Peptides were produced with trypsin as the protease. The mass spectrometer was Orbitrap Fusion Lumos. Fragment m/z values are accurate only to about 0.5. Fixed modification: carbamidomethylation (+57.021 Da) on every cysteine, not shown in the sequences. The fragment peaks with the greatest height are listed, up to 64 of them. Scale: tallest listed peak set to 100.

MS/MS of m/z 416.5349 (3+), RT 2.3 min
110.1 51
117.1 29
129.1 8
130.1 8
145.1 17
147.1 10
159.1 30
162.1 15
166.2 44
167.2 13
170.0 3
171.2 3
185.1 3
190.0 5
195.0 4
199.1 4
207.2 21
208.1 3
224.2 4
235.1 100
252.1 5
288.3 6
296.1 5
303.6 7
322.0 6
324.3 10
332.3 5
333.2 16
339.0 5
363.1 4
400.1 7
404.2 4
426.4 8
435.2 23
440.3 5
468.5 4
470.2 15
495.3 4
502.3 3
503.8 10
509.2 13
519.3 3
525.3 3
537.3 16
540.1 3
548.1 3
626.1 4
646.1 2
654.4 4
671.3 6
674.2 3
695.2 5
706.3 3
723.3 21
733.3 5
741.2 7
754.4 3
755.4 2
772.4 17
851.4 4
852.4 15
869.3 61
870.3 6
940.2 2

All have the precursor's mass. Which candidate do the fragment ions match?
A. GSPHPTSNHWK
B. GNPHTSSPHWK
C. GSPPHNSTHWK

A
Tally of matched b and y ions: 13 for A, 7 for B and 9 for C.

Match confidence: firm, 99%
Explained peaks:
110.1	imm. H
117.1	a2
145.1	b2
147.1	y1
159.1	imm. W
333.2	y2
435.2	y7++
470.2	y3
503.8	y8++
671.3	y5
754.4	y6-H2O
772.4	y6
851.4	y7-H2O
852.4	y7-NH3
869.3	y7
870.3	y7 M+1